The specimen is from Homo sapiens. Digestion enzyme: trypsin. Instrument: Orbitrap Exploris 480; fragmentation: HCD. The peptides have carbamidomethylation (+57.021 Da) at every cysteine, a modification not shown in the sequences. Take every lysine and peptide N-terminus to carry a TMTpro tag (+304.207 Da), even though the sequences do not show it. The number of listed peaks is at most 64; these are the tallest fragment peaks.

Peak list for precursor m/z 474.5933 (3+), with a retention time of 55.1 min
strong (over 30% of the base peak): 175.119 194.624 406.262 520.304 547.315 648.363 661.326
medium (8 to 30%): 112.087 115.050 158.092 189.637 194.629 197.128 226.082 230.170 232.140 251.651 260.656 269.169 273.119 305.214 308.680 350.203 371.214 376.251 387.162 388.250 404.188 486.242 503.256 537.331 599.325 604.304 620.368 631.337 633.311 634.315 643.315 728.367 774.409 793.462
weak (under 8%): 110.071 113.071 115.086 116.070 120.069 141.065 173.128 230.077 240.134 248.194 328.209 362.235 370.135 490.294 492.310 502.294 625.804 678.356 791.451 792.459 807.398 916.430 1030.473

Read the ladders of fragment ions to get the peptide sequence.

Precursor record: m/z 474.5933 | charge 3+ | neutral mass 1420.758 Da.

From the C-terminus, the y series, with water plus one proton (19.018) as its origin:
y1 175.119: +156.101 = R
y3 404.188: +229.069 = maybe D + N; order not shown
y4 503.256: +99.068 = V
y5 604.304: +101.048 = T
y6 661.326: +57.022 = G
y7 774.409: +113.083 = L/I
The whole peptide (MH+) lies 647.36 above the last y ion, matching an unassigned stretch

b-ion series, N-terminus onward, starting at 1.007 (a proton):
b1 406.262: +405.255 = T with the terminal +304.21
b2 520.304: +114.042 = N
b3 648.363: +128.059 = Q

Reading, N- to C-terminus: TNQLGTV[gap 229.069]R (unresolved stretches are given as masses). Read L as L or I.

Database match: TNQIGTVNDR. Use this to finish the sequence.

229.069 = ND (calculated 229.070)
Its calculated mass is 1420.759 Da, and the precursor gives 1420.758.

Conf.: very high, 99%
Marked peaks: 175.119 = y1 +R | 404.188 = y3 +ND | 503.256 = y4 +V | 604.304 = y5 +T | 661.326 = y6 +G | 774.409 = y7 +I | 406.262 = b1 +T | 520.304 = b2 +N | 648.363 = b3 +Q | 158.092 = y1-NH3 | 273.119 = y2-NH3 | 387.162 = y3-NH3 | 643.315 = y6-H2O | 502.294 = b2-H2O | 631.337 = b3-NH3 | 492.310 = a2 | 620.368 = a3 | 230.077 = internal-ND | 112.087 = Imm-R-NH3 | 305.214 = intact tag